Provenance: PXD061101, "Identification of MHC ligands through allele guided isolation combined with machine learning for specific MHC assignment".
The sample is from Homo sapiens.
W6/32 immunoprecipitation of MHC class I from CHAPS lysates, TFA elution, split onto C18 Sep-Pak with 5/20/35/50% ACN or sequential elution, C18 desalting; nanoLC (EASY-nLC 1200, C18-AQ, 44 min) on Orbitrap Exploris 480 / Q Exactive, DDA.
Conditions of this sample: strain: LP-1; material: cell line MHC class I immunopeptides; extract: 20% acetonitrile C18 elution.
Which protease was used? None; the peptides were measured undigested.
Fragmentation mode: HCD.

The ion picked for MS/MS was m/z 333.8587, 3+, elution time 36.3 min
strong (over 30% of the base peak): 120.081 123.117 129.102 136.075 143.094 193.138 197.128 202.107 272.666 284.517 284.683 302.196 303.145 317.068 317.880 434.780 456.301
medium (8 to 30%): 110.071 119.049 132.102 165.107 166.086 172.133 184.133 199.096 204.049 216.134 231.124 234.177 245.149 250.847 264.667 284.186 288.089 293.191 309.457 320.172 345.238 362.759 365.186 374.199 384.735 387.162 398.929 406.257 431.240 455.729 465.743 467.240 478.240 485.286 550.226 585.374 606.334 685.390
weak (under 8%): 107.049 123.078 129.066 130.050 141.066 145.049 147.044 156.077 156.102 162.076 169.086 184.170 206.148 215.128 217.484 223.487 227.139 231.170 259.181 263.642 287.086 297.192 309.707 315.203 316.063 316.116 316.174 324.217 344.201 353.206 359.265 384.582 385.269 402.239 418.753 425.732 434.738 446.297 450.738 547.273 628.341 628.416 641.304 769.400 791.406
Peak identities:
120.081: imm(F)
132.102: y1
136.075: imm(Y)
231.170: y2
303.145: b2-NH3
320.172: b2
359.265: y3
418.753: y7^2
425.732: b7-H2O^2
434.738: b7^2
446.297: y4
467.240: b3
641.304: b5
769.400: b6
Proposed sequence: YRFSSKVL
Confidence: almost certain
Monoisotopic mass: 998.5549 Da
Precursor error: -0.6 ppm
Matched intensity: 18%
Bond coverage: 7 of 7
Protein match: Cullin-1 (CUL1, Q13616)
Position in protein: 126-133
Order not fixed by the main ion series: none